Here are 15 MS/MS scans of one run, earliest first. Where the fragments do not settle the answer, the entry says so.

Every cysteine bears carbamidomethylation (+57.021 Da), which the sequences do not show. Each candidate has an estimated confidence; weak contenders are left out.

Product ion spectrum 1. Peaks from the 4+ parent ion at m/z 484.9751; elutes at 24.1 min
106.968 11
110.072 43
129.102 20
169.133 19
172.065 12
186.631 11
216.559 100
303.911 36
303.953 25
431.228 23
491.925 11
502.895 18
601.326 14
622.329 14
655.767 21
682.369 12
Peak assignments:
imm. H: 110.07
b3: 431.23
y13 3+: 502.90
y5: 622.33
y11 2+: 655.77
Candidate sequences: {"RHHPVCSGSCHATQFR": "about even, 60%"}

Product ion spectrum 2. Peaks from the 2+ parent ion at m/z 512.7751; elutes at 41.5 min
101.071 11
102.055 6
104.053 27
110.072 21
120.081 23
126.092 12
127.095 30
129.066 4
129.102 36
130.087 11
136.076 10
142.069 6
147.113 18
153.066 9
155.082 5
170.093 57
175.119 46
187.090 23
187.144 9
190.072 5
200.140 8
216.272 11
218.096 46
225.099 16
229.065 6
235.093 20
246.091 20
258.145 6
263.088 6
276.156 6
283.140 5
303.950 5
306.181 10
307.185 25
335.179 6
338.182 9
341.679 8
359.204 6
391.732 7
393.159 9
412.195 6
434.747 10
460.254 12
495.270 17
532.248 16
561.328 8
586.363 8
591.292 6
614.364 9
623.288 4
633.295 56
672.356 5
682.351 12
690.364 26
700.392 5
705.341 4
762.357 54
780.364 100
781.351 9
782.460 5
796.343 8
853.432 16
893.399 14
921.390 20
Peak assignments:
imm. Q: 101.07
imm. E: 102.06
y1: 175.12
a2: 187.14
y6 2+: 341.68
y3: 359.20
y6: 682.35
Candidate sequences: {"TLQPPESPR": "highly likely, 90%"}
Formula: C44H73N13O15
Share of listed intensity explained: 9%
Stretches of unproven order: T1-Q3, P4-E6, S7-P8
Another precursor seems to contribute: MMGNMTSPR (2+, m/z 512.72): b2 263.09, y4 460.25, y5 591.29, y7 762.36, y8 893.40

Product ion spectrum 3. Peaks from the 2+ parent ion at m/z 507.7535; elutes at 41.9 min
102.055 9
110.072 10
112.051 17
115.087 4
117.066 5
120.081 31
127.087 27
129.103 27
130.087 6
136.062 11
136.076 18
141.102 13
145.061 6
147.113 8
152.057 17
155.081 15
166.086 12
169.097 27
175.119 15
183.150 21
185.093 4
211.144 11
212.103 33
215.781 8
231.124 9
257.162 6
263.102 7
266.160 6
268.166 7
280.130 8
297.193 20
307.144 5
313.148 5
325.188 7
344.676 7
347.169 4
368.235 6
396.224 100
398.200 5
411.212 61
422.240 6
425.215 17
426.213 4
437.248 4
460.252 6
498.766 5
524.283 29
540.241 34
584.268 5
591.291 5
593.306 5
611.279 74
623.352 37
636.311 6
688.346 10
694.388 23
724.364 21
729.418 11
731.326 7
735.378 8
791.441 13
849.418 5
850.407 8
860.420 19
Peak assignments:
imm. E: 102.06
a2: 127.09
y1-H2O: 129.10
y1-NH3: 130.09
y1: 147.11
b2: 155.08
y2: 307.14
y7: 860.42
Candidate sequences: {"GPPDEVICK": "highly likely, 90%"}
Formula: C43H71N11O15S
Share of listed intensity explained: 12%
Stretches of unproven order: G1-P2, P3-I7
Another precursor seems to contribute: REGTGTETPMIGDR (3+, m/z 507.24): y1 175.12, y3 347.17, y4 460.25, y5 591.29, y6 688.35

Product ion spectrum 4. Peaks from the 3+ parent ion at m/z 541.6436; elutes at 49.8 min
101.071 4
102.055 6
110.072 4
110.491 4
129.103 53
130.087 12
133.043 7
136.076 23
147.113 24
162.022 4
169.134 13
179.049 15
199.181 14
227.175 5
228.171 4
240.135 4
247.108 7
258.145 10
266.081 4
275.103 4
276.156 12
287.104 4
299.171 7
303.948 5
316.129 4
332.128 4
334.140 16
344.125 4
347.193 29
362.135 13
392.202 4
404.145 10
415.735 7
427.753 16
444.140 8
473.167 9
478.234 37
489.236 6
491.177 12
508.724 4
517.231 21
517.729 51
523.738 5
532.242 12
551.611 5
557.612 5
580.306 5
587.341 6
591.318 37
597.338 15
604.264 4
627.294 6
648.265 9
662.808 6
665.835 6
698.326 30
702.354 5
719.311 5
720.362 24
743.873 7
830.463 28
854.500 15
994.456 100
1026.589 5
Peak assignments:
imm. Q: 101.07
imm. E: 102.06
a2: 129.10
y1-NH3: 130.09
y1: 147.11
y7 2+: 415.74
b6-NH3: 580.31
y5-NH3: 587.34
b6: 597.34
y7: 830.46
y9: 1026.59
Candidate sequences: {"VGLQAQPVPEETVKK": "about even, 60%"}

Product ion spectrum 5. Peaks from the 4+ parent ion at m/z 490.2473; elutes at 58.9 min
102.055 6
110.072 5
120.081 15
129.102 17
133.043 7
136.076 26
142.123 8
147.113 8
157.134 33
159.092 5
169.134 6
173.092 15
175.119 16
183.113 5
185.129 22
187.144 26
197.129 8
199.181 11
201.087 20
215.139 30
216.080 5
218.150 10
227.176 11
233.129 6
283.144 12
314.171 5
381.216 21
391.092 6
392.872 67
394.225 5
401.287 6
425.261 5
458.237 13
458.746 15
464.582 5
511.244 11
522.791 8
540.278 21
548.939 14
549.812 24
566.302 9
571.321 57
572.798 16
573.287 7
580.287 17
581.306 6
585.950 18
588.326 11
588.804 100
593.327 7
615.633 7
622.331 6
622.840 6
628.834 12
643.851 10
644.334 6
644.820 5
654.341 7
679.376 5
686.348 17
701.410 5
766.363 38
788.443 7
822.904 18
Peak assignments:
imm. E: 102.06
imm. C(cam): 133.04
a2: 157.13
y1: 175.12
b2: 185.13
b3: 314.17
y9 3+: 381.22
int CDD: 391.09
y6 2+: 394.23
y3: 401.29
y7 2+: 458.75
y12 3+: 511.24
y8 2+: 522.79
y13 3+: 548.94
y9 2+: 571.32
y15 3+: 615.63
y10 2+: 628.83
y11 2+: 686.35
y12 2+: 766.36
y13 2+: 822.90
Candidate sequences: {"IAELCDDPKERDDILR": "almost certain, 99%"}
Formula: C81H136N24O30S
Share of listed intensity explained: 34%
Stretches of unproven order: R11-D13

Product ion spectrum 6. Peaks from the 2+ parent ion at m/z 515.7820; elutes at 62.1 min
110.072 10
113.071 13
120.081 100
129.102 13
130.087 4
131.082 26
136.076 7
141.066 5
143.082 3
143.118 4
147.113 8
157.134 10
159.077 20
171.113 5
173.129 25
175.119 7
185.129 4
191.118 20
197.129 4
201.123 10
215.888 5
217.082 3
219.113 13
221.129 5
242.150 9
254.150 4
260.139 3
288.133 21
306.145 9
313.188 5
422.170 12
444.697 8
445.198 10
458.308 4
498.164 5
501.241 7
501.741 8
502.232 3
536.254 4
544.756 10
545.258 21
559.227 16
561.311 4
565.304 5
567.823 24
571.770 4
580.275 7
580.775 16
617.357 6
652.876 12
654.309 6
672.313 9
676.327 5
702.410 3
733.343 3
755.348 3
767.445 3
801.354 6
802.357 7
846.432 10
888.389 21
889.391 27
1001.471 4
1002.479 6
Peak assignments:
a2: 157.13
y1: 175.12
b2: 185.13
b3: 242.15
y6: 676.33
y8: 846.43
Candidate sequences: {"ALGLDGESIR": "highly likely, 90%"}
Formula: C43H75N13O16
Share of listed intensity explained: 7%
Stretches of unproven order: A1-L2, D5-I9

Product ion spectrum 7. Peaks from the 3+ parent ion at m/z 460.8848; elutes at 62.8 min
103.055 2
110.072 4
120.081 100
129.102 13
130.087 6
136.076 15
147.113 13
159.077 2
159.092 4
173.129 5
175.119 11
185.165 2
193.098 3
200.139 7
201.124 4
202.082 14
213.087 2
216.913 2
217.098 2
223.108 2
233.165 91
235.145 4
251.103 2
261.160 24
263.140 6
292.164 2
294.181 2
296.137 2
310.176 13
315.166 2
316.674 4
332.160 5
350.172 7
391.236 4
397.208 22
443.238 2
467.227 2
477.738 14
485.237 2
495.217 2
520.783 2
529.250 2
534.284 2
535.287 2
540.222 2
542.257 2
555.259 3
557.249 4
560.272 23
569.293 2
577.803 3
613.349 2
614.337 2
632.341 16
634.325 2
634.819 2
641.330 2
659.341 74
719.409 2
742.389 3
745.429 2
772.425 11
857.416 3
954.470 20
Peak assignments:
imm. F: 120.08
y1-H2O: 129.10
y1-NH3: 130.09
imm. Y: 136.08
y1: 147.11
imm. W: 159.09
a2: 193.10
y2: 294.18
b3-NH3: 332.16
y4: 555.26
Candidate sequences: {"GYKQYWCTFK": "highly likely, 90%"}
Formula: C66H89N15O16S
Share of listed intensity explained: 27%
Stretches of unproven order: G1-W6, C7-T8
Another precursor seems to contribute: ISNIPDEYFKR (3+, m/z 461.24): y1 175.12, b2 201.12, b3 315.17, y4 613.35, y5 742.39, y6 857.42, y7 954.47

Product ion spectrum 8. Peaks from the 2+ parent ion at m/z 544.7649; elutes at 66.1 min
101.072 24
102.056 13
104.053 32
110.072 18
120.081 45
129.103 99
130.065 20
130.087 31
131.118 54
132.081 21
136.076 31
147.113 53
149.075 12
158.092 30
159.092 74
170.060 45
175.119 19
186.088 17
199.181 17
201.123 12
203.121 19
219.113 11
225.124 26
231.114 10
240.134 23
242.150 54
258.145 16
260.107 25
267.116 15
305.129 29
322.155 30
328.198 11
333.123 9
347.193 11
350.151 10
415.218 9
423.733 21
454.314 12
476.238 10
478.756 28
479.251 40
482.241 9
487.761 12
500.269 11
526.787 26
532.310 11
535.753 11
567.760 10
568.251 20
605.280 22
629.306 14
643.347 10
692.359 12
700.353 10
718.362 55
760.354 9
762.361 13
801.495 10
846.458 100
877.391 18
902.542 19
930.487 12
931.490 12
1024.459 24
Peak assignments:
a1: 101.07
imm. M: 104.05
imm. F: 120.08
imm. Y: 136.08
y1-NH3: 158.09
y1: 175.12
y4: 482.24
precursor-H2O 2+: 535.75
y5: 629.31
y6: 760.35
Candidate sequences: {"QSLMFYGSR": "more likely than not, 70%", "QLSMFYGSR": "less likely, 5%"}
These differ by one swap of neighbours.
Another precursor seems to contribute: WYMQFDDDEKQK (3+, m/z 544.90): y1 147.11, b2 350.15, y4 532.31, y6 762.36, y7 877.39, y8 1024.46

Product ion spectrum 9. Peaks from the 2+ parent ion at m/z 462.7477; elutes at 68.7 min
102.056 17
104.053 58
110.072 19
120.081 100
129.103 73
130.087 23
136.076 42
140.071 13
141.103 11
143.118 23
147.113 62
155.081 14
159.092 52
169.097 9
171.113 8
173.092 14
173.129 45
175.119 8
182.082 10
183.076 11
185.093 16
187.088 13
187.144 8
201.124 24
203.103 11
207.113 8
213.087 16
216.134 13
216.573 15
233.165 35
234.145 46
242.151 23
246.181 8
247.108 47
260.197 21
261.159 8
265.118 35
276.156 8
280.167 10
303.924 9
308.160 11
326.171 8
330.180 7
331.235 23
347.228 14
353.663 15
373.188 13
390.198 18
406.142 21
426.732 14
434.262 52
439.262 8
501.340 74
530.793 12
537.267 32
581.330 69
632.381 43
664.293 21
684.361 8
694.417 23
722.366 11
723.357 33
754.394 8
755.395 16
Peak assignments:
a1: 102.06
imm. M: 104.05
y1-H2O: 129.10
y1-NH3: 130.09
imm. Y: 136.08
y1: 147.11
int GLA: 242.15
y2: 260.20
a2: 265.12
y3: 331.24
int MGLA: 373.19
b3-H2O: 406.14
y5: 501.34
y6: 632.38
Candidate sequences: {"EYMGLAIK": "almost certain, 99%"}
Formula: C42H69N9O12S
Share of listed intensity explained: 34%
Stretches of unproven order: E1-Y2, G4-L5

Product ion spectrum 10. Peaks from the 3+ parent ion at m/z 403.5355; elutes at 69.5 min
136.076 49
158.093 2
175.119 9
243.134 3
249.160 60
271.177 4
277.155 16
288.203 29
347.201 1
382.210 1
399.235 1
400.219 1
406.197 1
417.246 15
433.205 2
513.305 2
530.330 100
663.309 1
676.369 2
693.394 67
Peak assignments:
imm. Y: 136.08
y1-NH3: 158.09
y1: 175.12
y3: 433.21
b5: 663.31
Candidate sequences: {"DIRDYLEER": "highly likely, 90%"}
Formula: C51H81N15O19
Share of listed intensity explained: 17%
Stretches of unproven order: D1-Y5

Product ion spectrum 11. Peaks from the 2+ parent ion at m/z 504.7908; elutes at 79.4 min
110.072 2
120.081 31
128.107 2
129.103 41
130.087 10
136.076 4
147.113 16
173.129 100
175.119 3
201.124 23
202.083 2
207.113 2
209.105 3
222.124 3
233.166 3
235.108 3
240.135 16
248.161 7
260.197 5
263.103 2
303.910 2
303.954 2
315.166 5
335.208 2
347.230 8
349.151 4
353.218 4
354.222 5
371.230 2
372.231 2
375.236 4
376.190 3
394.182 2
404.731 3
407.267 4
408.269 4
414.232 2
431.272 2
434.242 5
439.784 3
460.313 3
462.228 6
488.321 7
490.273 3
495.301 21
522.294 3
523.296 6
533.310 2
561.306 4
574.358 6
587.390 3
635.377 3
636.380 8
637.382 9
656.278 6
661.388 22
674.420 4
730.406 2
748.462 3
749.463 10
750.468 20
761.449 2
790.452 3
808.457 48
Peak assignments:
imm. F: 120.08
y1-H2O: 129.10
y1-NH3: 130.09
y1: 147.11
a2: 173.13
b2: 201.12
int SN: 202.08
int FS-CO: 207.11
int FS: 235.11
y2: 248.16
int SNI: 315.17
y3: 347.23
int FSN: 349.15
y7 2+: 404.73
y4: 460.31
y5: 574.36
y6: 661.39
y7-H2O: 790.45
y7: 808.46
Candidate sequences: {"SLFSNIVTK": "almost certain, 99%"}
Formula: C46H77N11O14
Share of listed intensity explained: 61%
Stretches of unproven order: S1-L2
Another precursor seems to contribute: AHNAFDPSSVLLSR (3+, m/z 505.26): y1 175.12, b2 209.11, y3 375.24, b4 394.18, y4 488.32, y5 587.39, b6 656.28, y6 674.42, y7 761.45

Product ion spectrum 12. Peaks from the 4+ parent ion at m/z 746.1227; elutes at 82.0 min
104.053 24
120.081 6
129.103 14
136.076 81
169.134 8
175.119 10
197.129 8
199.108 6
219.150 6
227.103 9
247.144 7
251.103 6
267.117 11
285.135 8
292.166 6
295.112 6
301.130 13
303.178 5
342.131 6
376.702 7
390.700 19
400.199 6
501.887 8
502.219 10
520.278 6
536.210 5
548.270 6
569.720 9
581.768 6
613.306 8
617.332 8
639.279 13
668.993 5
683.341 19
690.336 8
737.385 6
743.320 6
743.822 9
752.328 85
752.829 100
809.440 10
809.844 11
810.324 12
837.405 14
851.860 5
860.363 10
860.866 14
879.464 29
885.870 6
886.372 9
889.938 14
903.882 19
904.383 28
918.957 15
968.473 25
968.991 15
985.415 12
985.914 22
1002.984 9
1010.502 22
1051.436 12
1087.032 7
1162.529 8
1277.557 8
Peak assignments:
imm. M: 104.05
imm. F: 120.08
imm. Y: 136.08
y1: 175.12
b2: 285.14
b5: 613.31
y18 3+: 668.99
b7: 809.44
y16 2+: 889.94
y18 2+: 1002.98
y20 2+: 1087.03
Candidate sequences: {"FHIQSPVPAPEPGKNTGDHFVLYMGSR": "highly likely, 90%"}
Formula: C135H201N37O38S
Share of listed intensity explained: 20%
Stretches of unproven order: F1-H2, I3-S5, P6-V7, P8-A9, P10-E11, P12-S26

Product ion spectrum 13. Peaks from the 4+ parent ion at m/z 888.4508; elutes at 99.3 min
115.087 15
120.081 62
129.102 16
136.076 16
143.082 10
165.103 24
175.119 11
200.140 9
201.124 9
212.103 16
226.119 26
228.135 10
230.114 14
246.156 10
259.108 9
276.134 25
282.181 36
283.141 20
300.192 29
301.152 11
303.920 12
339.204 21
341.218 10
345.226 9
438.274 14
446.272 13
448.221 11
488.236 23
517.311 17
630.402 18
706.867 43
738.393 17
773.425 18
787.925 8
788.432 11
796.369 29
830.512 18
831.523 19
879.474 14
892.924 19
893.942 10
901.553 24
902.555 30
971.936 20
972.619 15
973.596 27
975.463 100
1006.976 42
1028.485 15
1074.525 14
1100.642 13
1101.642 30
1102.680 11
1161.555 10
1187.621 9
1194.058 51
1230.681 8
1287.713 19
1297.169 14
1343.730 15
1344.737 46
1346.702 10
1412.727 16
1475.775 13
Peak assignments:
a2: 115.09
imm. F: 120.08
y1-H2O: 129.10
imm. Y: 136.08
b2: 143.08
b3-H2O: 212.10
b3: 230.11
b4-H2O: 283.14
b4: 301.15
int PQL: 339.20
int QLV: 341.22
int VPQL: 438.27
b5: 448.22
y8 2+: 488.24
y12 2+: 706.87
y8: 975.46
y9: 1074.53
y10: 1187.62
y23 2+: 1297.17
y24 2+: 1346.70
y12: 1412.73
Candidate sequences: {"AASAFFTYVSLNQEGKPMPVPQLVPETEDEKK": "highly likely, 90%"}
Formula: C160H248N38O51S
Share of listed intensity explained: 36%
Stretches of unproven order: F6-Y8, S10-V20, P21-Q22, P25-K32
Another precursor seems to contribute: ISVMGGEQAATVLATVAR (2+, m/z 887.48): y1 175.12, b2 201.12, y2 246.16, b3 300.19, y3 345.23, y4 446.27, y5 517.31, y8 830.51, y9 901.55, y11 1100.64, y14 1343.73

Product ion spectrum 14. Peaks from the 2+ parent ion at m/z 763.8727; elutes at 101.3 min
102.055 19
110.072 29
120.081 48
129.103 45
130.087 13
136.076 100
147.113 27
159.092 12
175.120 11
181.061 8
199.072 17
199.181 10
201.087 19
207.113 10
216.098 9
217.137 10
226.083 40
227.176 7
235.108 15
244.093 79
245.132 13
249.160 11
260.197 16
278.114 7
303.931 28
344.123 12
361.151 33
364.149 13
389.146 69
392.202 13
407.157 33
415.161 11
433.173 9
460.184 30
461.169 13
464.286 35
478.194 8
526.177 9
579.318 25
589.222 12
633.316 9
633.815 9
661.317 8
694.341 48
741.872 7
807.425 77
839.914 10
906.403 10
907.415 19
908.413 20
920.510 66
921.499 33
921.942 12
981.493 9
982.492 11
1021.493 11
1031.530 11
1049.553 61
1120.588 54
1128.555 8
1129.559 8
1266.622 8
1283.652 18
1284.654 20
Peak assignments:
a1: 102.06
imm. F: 120.08
y1-H2O: 129.10
y1-NH3: 130.09
imm. Y: 136.08
y1: 147.11
int LL-CO: 199.18
int AE: 201.09
int YA-CO: 207.11
a2: 216.10
b2-H2O: 226.08
int LL: 227.18
int YA: 235.11
b2: 244.09
y2: 260.20
int NY: 278.11
int YAE: 364.15
b3-H2O: 389.15
b3: 407.16
b4-H2O: 460.18
b4-NH3: 461.17
y4: 464.29
b4: 478.19
y5: 579.32
b5-H2O: 589.22
y11-NH3 2+: 633.82
y6: 694.34
y7: 807.43
y8: 920.51
y9: 1049.55
y10: 1120.59
y11-NH3: 1266.62
y11: 1283.65
y11 iso1: 1284.65
Candidate sequences: {"ENYAELLDDGFLK": "almost certain, 99%"}
Formula: C69H103N15O24
Share of listed intensity explained: 72%
Stretches of unproven order: E1-N2, G10-F11

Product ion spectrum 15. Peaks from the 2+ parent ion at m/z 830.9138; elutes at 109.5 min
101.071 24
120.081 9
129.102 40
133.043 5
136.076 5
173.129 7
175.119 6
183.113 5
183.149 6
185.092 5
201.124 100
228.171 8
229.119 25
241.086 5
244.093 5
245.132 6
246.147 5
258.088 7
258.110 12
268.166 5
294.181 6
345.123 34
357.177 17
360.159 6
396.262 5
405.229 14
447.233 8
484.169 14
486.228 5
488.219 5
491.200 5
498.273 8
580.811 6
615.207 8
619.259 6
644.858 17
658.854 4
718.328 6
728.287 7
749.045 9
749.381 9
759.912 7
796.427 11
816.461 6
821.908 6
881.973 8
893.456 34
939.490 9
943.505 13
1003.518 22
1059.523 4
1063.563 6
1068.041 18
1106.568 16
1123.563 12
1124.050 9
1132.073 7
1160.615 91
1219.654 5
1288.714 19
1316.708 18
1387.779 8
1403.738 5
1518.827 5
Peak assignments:
imm. F: 120.08
y1-H2O: 129.10
a1: 133.04
imm. Y: 136.08
b2: 258.09
y2: 294.18
b3: 345.12
y4: 498.27
y11 2+: 658.85
b6: 718.33
y7: 796.43
precursor-H2O 2+: 821.91
y8: 943.51
y9: 1106.57
y10: 1219.65
y11: 1316.71
y12: 1403.74
Candidate sequences: {"CPSPIYFANIGFFK": "almost certain, 99%"}
Formula: C81H113N17O19S
Share of listed intensity explained: 24%
Stretches of unproven order: C1-P2, A8-I10, G11-F12, F13-K14

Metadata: Species: Mus musculus. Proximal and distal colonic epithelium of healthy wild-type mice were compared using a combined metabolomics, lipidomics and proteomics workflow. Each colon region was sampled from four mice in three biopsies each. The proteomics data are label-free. Conditions of this sample: genotype: wild type; health: healthy. For digestion, trypsin was used. Spectra from Q Exactive HF-X, fragmentation method HCD.